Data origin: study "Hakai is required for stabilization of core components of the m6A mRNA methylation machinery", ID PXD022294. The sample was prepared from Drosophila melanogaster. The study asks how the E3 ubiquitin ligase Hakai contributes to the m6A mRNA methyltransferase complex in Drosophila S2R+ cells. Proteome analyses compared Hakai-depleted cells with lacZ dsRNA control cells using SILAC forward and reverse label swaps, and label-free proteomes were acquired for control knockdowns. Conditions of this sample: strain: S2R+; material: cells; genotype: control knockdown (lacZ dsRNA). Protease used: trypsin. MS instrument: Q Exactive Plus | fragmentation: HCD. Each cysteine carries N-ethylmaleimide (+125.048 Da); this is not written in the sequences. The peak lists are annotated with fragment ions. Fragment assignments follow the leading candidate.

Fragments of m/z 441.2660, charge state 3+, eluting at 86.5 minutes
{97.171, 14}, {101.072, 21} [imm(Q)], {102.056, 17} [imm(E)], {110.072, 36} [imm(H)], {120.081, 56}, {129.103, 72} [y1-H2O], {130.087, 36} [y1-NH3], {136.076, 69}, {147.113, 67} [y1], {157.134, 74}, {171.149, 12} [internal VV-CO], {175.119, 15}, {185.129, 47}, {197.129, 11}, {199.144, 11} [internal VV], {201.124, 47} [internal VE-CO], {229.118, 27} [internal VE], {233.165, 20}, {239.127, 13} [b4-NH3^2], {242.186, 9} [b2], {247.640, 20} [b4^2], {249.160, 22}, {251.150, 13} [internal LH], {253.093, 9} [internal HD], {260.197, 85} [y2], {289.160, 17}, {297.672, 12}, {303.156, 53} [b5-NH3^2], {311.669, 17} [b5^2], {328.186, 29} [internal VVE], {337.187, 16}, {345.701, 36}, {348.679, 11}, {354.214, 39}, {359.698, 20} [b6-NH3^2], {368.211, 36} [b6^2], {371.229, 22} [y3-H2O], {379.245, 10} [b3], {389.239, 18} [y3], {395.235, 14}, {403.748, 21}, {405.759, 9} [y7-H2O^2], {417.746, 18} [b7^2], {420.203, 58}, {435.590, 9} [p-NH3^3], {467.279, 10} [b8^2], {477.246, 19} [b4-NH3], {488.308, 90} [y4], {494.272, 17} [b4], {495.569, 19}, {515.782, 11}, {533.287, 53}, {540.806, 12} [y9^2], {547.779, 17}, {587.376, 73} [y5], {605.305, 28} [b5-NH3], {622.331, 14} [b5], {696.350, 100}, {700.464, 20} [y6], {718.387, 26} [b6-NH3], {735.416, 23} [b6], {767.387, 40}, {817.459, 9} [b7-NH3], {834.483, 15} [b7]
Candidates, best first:
- KLHDQLVVEIK 0.99
Explained intensity: 58%
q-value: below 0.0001
Measured neutral mass: 1320.776 Da
Order not shown by the fragments: K1-L2